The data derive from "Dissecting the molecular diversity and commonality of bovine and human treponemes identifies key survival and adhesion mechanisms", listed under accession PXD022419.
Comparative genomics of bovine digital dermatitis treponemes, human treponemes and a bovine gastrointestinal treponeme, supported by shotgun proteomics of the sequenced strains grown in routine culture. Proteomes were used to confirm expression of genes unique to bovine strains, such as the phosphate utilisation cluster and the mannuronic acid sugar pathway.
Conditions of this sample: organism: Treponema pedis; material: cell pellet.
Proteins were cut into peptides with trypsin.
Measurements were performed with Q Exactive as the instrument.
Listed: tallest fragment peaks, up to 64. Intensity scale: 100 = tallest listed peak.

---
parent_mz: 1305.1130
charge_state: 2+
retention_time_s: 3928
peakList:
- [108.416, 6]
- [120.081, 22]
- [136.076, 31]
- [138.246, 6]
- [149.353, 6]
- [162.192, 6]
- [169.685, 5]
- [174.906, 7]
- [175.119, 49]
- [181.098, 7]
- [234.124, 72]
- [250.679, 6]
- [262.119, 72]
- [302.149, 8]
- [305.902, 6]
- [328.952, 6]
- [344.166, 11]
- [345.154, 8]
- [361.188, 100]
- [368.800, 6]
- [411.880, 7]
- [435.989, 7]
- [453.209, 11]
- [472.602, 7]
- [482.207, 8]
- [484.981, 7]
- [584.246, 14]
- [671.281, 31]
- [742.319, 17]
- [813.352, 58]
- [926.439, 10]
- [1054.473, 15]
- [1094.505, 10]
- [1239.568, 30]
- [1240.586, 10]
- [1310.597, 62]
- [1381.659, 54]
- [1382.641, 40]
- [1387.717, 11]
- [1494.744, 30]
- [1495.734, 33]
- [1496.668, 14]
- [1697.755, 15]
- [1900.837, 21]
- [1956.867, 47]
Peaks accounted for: y1 at 175.12, y3 at 453.21, y4 at 584.25, y5 at 671.28, y6 at 742.32, y7 at 813.35, y8 at 926.44, y11 at 1239.57, y12 at 1310.60, y13 at 1381.66, y14 at 1494.74, b2 at 262.12, b3 at 361.19, b3-NH3 at 344.17, a2 at 234.12, Imm-F at 120.08, Imm-Y at 136.08
Peptide: NFVYQGGFSDIAAGQQIAASMYDR
Est. probability: 99%
Mods: none
Formula: C115H169N31O37S
Precursor neutral mass: 2608.211 Da
Residues the ladder does not order: N1-F2, Y4-D10, G14-Q16, Y22-D23